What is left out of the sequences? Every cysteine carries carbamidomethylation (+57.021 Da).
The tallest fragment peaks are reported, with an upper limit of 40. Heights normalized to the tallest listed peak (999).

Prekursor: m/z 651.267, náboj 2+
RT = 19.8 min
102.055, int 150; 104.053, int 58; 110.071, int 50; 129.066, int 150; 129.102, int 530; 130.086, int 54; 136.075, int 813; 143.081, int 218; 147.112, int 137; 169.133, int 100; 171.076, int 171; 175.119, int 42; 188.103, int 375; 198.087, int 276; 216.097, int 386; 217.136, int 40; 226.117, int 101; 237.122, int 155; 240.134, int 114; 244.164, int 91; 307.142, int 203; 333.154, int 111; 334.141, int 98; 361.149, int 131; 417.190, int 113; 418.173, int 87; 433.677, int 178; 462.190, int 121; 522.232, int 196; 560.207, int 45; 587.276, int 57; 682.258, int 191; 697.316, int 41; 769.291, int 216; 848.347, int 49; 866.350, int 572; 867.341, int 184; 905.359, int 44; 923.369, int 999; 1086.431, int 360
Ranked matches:
1. NTYGPSCSQCK, probability 0.99
Modified residues: only the fixed ones
Source protein: protein disulfide-isomerase (MEDL_13884, A0A8S3QWD7)
Position in protein: 127-137
Species: Mytilus edulis
Order not fixed by the main ion series: N1-T2, S8-Q9
Fragment matches: 129.102 is y1-H2O | 130.086 is y1-NH3 | 136.075 is imm Y | 147.112 is y1 | 188.103 is a2 | 198.087 is b2-H2O | 216.097 is b2 | 307.142 is y2 | 361.149 is b3-H2O | 417.190 is y3-H2O | 418.173 is b4-H2O | 433.677 is y7^2 | 462.190 is y8^2 | 522.232 is y4 | 560.207 is internal-PSCSQ | 682.258 is y5 | 769.291 is y6 | 866.350 is y7 | 905.359 is y8-H2O | 923.369 is y8 | 1086.431 is y9

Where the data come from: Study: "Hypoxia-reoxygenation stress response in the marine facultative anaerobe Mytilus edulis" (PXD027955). Sample source (organism): Mytilus edulis. Sample details: material: digestive gland mitochondria; extract: phosphoprotein enrichment; treatment: hypoxia-reoxygenation (10 min anoxia, 15 min reoxygenation). Peptides were produced with trypsin as the protease. Acquisition instrument: Q Exactive.